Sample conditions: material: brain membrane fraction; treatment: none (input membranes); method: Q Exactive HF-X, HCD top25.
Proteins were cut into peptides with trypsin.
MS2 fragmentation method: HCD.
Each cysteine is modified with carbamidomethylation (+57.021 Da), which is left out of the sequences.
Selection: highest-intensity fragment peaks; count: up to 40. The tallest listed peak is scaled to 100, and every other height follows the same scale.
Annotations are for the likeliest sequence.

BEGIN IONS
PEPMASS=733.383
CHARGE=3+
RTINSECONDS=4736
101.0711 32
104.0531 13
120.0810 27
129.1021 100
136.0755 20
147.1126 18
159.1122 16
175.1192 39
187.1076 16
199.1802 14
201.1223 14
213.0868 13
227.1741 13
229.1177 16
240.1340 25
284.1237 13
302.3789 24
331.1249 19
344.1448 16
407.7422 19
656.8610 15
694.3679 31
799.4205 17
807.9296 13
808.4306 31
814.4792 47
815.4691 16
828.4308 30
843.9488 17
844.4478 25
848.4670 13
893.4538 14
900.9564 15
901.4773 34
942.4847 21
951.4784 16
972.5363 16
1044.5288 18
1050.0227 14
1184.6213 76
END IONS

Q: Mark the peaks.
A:
* 175.1192 = y1 +R
* 814.4792 = y7
* 407.7422 = y7²⁺
* 972.5363 = y9 +AS
* 1184.6213 = y11 +PD
* 656.8610 = y12²⁺ +K
* 828.4308 = y15²⁺ +DVE
* 942.4847 = y17²⁺ +DL
* 1050.0227 = y19²⁺ +SQ
* 187.1076 = b2 +VS
* 159.1122 = a2
* 284.1237 = int PDA
* 331.1249 = int SQD
* 344.1448 = int DLD
* 101.0711 = Imm-Q
* 815.4691 = y7 13C

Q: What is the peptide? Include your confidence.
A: {"VSQDLDVEKPDASPTSLQLR": "high"}

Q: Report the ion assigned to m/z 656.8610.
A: The peak at m/z 656.8610 is the ion y12²⁺, which here means the last 12 residues (KPDASPTSLQLR), charge 2+.

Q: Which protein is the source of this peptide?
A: SAM and SH3 domain-containing protein 1 (Sash1, P59808, Mus musculus), residues 82 to 101 (other genes whose proteins hold it: 2).